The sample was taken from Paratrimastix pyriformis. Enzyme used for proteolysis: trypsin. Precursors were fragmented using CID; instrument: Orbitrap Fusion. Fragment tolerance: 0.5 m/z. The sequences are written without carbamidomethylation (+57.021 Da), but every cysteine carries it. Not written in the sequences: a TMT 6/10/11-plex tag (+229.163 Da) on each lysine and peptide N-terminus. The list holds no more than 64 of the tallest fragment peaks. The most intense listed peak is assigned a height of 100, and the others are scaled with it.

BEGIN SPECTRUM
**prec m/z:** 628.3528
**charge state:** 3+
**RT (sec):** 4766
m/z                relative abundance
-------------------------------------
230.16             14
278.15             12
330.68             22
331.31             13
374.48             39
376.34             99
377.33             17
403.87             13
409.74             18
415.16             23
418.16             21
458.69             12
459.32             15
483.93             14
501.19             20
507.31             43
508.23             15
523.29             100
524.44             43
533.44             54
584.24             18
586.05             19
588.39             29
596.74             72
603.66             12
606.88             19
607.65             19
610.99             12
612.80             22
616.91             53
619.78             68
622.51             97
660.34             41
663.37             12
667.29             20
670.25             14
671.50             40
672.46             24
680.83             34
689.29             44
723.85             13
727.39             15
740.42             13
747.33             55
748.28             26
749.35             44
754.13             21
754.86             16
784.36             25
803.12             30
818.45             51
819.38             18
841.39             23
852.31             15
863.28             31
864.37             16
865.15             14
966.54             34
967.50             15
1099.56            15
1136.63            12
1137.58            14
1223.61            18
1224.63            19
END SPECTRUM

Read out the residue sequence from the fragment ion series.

The precursor has m/z 628.3528 and charge 3+, which gives a neutral mass of 1882.037 Da.

The y series is read from the C-terminus and starts from water plus a proton (19.018):
y1 376.34: +357.32 = K(+229.16)
y2 523.29: +146.95 = F
y3 660.34: +137.05 = H
y4 747.33: +86.99 = S
y5 818.45: +71.12 = A
From the last y ion to the whole peptide (MH+): 1064.59 = an unresolved gap

b ions: N-terminus first, starting mass one proton (1.007):
b1 331.31: +330.30 = T with the terminal +229.16
b2 418.16: +86.85 = S
b4 588.39: +170.23 = a gap that may be A + V, or G + L/I (this step gives no order)
b5 689.29: +100.90 = T
b6 852.31: +163.02 = Y
b7 966.54: +114.23 = N
b9 1136.63: +170.09 = a gap that may be A + V, or G + L/I (this step gives no order)
b10 1223.61: +86.98 = S
Interval from the last b ion to the full peptide (MH+ less H2O): 641.42 = an unresolved gap

Across the two ladders, b 966.54 to the complement of y 818.45: 99.06 = V

Combined: TS[170.23]TYNVASHFK. These steps give only the mass of each gap.

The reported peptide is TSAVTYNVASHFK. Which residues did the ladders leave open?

The gap of 170.23 is AV, calculated 170.106.
Its calculated mass is 1882.035 Da, and the precursor gives 1882.037.

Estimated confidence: secure, 99%
Peak annotations: 376.34 y1, 523.29 y2, 660.34 y3, 330.68 y3++, 747.33 y4, 374.48 y4++, 818.45 y5, 409.74 y5++, 459.32 y6++, 331.31 b1, 418.16 b2, 588.39 b4, 689.29 b5, 852.31 b6, 966.54 b7, 483.93 b7++, 533.44 b8++, 1136.63 b9, 1223.61 b10, 612.80 b10++, 680.83 b11++, 754.86 b12++, 622.51 parent-H2O+++, 377.33 y1 isotope, 524.44 y2 isotope, 748.28 y4 isotope, 819.38 y5 isotope, 967.50 b7 isotope